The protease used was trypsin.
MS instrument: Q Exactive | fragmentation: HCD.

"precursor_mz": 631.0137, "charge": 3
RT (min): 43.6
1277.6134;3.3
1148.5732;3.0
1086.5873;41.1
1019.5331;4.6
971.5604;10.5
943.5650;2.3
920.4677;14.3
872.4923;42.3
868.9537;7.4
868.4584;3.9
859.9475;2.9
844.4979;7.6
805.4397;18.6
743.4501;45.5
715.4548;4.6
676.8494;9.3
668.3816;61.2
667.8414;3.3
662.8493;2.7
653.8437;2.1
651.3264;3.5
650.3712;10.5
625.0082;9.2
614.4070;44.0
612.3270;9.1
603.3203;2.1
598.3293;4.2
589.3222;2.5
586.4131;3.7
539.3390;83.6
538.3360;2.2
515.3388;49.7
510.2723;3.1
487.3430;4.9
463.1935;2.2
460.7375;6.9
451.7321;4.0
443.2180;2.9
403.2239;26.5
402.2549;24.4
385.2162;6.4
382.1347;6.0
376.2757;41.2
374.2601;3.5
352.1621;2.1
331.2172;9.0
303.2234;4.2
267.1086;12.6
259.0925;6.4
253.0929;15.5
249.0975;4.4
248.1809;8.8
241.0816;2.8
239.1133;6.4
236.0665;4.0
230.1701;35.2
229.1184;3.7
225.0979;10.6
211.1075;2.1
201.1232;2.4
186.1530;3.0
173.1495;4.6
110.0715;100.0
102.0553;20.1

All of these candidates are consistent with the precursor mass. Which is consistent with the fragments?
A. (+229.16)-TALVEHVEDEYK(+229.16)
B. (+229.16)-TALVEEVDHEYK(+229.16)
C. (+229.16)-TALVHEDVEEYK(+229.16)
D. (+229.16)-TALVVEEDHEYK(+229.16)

B, that is, (+229.16)-TALVEEVDHEYK(+229.16).

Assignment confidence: confident, 99%
What each peak is: immonium E at 102.0553; immonium H at 110.0715; int. VE-28 at 201.1232; int. VE-18 at 211.1075; int. DH-28 at 225.0979; int. VE at 229.1184; whole tag at 230.1701; int. HE-28 at 239.1133; int. EE-18 at 241.0816; int. HE-18 at 249.0975; int. DH at 253.0929; int. EE at 259.0925; int. HE at 267.1086; a1 at 303.2234; b1 at 331.2172; int. VDH at 352.1621; a2 at 374.2601; y1 at 376.2757; int. DHE at 382.1347; b2 at 402.2549; y4^2 at 403.2239; y5-18^2 at 451.7321; y5^2 at 460.7375; a3 at 487.3430; y6^2 at 510.2723; b3 at 515.3388; y2 at 539.3390; a4 at 586.4131; b9-18^2 at 603.3203; b9^2 at 612.3270; b4 at 614.4070; prec-18^3 at 625.0082; y3-18 at 650.3712; b10-18^2 at 667.8414; y3 at 668.3816; b10^2 at 676.8494; a5 at 715.4548; b5 at 743.4501; y4 at 805.4397; a6 at 844.4979; b6 at 872.4923; y5 at 920.4677; a7 at 943.5650; b7 at 971.5604; y6 at 1019.5331; b8 at 1086.5873; y7 at 1148.5732; y8 at 1277.6134